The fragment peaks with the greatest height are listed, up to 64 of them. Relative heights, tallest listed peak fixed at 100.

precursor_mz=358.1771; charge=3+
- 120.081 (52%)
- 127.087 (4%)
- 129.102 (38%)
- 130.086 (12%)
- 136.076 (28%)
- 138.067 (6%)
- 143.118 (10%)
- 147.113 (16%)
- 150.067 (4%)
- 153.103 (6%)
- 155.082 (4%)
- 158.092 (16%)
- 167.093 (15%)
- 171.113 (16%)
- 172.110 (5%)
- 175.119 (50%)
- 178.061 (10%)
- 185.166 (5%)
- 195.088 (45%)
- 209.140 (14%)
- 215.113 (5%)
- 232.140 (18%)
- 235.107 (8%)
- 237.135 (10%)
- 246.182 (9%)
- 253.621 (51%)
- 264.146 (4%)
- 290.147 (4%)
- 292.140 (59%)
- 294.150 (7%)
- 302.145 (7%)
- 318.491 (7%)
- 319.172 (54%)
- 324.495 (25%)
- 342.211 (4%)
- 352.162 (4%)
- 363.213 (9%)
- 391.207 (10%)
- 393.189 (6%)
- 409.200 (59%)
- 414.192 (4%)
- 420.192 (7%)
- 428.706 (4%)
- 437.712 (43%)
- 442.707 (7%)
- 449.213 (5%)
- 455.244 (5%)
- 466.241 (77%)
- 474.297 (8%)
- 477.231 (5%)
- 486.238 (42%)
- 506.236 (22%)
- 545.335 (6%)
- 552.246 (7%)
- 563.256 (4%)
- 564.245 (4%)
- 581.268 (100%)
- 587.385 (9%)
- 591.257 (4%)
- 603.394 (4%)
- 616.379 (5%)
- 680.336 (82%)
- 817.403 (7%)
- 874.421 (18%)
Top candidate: TPGHVDFSGR (prob. 99%)
Modifications: none
Chemical formula: C46H69N15O15
Calculated mass: 1071.5098 Da
Bonds covered: 9 of 9
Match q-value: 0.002
Precursor neutral mass: 1071.509 Da
Peptide ends: one end was not made by the enzyme
Order not fixed by the main ion series: none
Ions assigned:
  175.119 y1
  232.140 y2
  319.172 y3
  466.241 y4
  581.268 y5
  680.336 y6
  817.403 y7
  409.200 y7(2+)
  874.421 y8
  437.712 y8(2+)
  486.238 y9(2+)
  324.495 y9(3+)
  393.189 b4
  158.092 y1-NH3
  215.113 y2-NH3
  302.145 y3-NH3
  449.213 y4-NH3
  563.256 y5-H2O
  564.245 y5-NH3
  428.706 y8-H2O(2+)
  477.231 y9-H2O(2+)
  171.113 a2
  127.087 int. PG-CO
  155.082 int. PG
  167.093 int. GH-CO
  195.088 int. GH
  209.140 int. HV-CO
  235.107 int. FS
  237.135 int. HV
  292.140 int. PGH
  352.162 int. HVD
  391.207 int. PGHV
  506.236 int. PGHVD
  120.081 F immonium

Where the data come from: Experimental condition: organism: Metallosphaera javensis and Candidatus Micrarchaeota ARM-1; material: whole cells; treatment: co-culture with symbiont ARM-1. The digesting enzyme was trypsin. The spectra come from Orbitrap Exploris 480, and fragmentation was by HCD.